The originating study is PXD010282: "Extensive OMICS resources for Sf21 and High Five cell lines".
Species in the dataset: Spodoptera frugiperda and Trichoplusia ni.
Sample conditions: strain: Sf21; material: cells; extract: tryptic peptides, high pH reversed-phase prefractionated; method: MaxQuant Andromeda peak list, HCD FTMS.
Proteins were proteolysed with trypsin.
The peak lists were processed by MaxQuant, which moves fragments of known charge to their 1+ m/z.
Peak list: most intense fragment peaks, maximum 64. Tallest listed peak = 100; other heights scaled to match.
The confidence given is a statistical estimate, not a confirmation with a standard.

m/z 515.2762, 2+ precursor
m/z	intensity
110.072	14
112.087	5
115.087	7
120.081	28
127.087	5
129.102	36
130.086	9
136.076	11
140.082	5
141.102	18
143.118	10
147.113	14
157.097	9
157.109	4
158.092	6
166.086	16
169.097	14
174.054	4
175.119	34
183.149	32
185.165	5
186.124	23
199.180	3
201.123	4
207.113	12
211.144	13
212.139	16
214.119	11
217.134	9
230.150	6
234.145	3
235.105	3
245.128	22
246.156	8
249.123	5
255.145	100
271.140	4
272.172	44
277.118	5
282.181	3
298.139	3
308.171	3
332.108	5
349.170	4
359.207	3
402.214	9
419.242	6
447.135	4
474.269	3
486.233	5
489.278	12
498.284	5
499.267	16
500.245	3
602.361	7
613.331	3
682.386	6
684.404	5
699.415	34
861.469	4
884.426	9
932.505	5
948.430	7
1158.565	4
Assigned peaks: 129.102 y1-18, 130.086 y1-17, 141.102 a2, 147.113 y1, 169.097 b2, 234.145 y2, 298.139 b3, 861.469 y8, 932.505 y9
Likeliest peptide: PAEALSNISK
Confidence: uncertain
Precursor neutral mass: 1028.538 Da